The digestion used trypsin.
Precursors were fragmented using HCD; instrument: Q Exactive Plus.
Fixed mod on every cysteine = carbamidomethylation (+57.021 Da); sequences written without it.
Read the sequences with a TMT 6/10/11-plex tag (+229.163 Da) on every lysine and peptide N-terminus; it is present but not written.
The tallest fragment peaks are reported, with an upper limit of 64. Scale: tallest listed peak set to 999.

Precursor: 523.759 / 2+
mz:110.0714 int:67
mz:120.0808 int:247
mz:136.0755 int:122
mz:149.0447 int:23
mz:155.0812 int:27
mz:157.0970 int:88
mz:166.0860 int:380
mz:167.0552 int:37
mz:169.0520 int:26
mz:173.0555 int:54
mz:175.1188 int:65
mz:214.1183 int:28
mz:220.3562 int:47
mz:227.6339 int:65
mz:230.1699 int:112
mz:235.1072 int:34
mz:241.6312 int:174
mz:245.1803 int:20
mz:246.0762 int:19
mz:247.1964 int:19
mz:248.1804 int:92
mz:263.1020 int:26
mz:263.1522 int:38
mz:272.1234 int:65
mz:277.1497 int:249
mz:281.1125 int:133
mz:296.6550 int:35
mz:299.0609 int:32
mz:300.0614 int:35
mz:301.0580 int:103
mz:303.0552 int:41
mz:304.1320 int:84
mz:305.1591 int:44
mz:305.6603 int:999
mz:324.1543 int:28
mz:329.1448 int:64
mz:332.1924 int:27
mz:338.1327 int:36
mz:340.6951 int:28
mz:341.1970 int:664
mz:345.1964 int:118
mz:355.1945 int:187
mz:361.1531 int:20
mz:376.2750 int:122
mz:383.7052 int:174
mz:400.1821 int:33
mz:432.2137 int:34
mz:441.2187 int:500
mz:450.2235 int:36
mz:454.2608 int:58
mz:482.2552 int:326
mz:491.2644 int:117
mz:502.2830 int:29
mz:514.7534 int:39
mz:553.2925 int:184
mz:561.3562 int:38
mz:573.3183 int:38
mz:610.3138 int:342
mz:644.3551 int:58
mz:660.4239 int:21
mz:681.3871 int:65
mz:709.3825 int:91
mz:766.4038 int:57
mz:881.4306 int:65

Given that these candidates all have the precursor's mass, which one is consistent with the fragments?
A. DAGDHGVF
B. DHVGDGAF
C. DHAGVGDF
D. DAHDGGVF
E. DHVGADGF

DHAGVGDF, option C. Series b and y, matched ions: 4 for A, 5 for B, 14 for C, 5 for D and 8 for E.

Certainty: 99%
Ion assignments: {"110.0714": "Imm-H", "120.0808": "Imm-F", "157.0970": "int. GV", "166.0860": "y1", "173.0555": "int. GD", "214.1183": "int. GVG", "230.1699": "cleaved tag", "263.1020": "y2-18", "272.1234": "int. VGD", "281.1125": "y2", "296.6550": "b4-18^2", "305.6603": "b4^2", "329.1448": "int. GVGD", "338.1327": "y3", "345.1964": "b1", "355.1945": "b5^2", "383.7052": "b6^2", "432.2137": "b7-18^2", "441.2187": "b7^2", "454.2608": "a2", "482.2552": "b2", "514.7534": "precursor-18^2", "553.2925": "b3", "610.3138": "b4", "681.3871": "a5", "709.3825": "b5", "766.4038": "b6", "881.4306": "b7"}